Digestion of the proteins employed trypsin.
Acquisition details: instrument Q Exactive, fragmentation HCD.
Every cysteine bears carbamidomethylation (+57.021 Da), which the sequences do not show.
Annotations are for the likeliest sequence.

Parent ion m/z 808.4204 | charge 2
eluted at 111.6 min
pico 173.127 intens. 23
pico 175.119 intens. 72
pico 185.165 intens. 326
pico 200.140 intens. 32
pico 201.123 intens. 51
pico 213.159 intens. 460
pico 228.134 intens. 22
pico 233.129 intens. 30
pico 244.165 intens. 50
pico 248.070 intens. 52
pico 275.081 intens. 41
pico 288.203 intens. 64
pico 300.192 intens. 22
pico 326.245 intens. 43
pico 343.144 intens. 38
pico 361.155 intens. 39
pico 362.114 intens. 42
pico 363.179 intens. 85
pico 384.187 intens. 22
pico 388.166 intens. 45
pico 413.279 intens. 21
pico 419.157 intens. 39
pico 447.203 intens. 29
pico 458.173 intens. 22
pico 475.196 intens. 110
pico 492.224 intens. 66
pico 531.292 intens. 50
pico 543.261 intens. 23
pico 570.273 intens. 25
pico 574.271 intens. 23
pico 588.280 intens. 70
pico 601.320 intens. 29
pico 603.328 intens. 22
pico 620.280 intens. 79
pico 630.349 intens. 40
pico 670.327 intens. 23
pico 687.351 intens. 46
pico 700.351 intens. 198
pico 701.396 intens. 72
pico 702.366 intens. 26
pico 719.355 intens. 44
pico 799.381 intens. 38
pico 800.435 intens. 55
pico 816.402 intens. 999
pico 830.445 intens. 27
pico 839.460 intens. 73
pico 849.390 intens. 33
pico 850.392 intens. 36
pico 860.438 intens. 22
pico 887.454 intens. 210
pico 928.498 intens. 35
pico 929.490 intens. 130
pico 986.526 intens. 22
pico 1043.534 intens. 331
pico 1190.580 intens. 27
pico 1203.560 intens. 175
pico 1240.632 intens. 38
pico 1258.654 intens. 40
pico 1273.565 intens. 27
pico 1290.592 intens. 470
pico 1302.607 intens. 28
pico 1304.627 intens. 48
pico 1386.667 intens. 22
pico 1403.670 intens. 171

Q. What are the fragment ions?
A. 175.119 y1 +R; 363.179 y3 +GM; 492.224 y4 +E; 620.280 y5 +Q; 719.355 y6 +V; 816.402 y7 +P; 929.490 y8 +L; 1043.534 y9 +N; 1203.560 y10 +C; 1290.592 y11 +S; 1403.670 y12 +I; 213.159 b2 +LV; 326.245 b3 +I; 413.279 b4 +S; 687.351 b6 +CN; 800.435 b7 +L; 475.196 y4-NH3; 799.381 y7-NH3; 1273.565 y11-NH3; 1386.667 y12-NH3; 670.327 b6-NH3; 185.165 a2; 173.127 internal-IS-CO; 200.140 internal-NL-CO; 201.123 internal-IS; 228.134 internal-NL; 248.070 internal-SC; 275.081 internal-CN; 300.192 internal-VIS; 343.144 internal-ISC-H2O; 361.155 internal-ISC; 362.114 internal-SCN; 388.166 internal-CNL

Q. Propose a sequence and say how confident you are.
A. LVISCNLPVQEGMR
Conf.: firm, 99%